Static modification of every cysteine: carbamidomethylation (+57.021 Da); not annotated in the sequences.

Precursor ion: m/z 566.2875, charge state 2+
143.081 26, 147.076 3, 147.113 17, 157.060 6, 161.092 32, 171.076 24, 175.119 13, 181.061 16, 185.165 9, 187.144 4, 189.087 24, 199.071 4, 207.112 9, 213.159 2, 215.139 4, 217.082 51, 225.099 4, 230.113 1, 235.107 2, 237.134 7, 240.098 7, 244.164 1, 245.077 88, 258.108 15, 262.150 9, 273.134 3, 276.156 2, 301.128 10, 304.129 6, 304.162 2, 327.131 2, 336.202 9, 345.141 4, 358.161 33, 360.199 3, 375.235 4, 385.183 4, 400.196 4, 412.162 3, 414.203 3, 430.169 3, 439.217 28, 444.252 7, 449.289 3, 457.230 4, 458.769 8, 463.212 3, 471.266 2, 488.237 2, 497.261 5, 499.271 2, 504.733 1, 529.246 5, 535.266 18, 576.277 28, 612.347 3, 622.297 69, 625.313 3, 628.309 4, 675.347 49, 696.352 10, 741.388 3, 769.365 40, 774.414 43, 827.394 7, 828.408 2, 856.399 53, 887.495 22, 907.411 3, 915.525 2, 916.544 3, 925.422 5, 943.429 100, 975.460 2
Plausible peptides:
- DELVVHYEK | secure, 99%
Matched intensity: 39% | Source protein: J domain-containing protein (dnj-23, Q22751) | Position in protein: 127-135
Identified fragments:
147.113 → y1
276.156 → y2
439.217 → y3
576.277 → y4
675.347 → y5
774.414 → y6
887.495 → y7
444.252 → y7 2+
245.077 → b2
358.161 → b3
457.230 → b4
217.082 → a2
336.202 → internal VVH
400.196 → internal VHY
412.162 → internal HYE-H2O
430.169 → internal HYE
449.289 → internal LVVH

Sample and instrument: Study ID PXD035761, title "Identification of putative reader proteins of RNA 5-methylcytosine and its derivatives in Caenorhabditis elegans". Taxonomy: Caenorhabditis elegans. The sample: material: whole worm lysate, RNA bait pulldown; time: gravid adult; medium: NGM plates with E. coli HB101. Digestion was done with trypsin. Acquisition instrument: Q Exactive. Processing: isotope clusters collapsed and converted to charge 1; other peaks left as measured.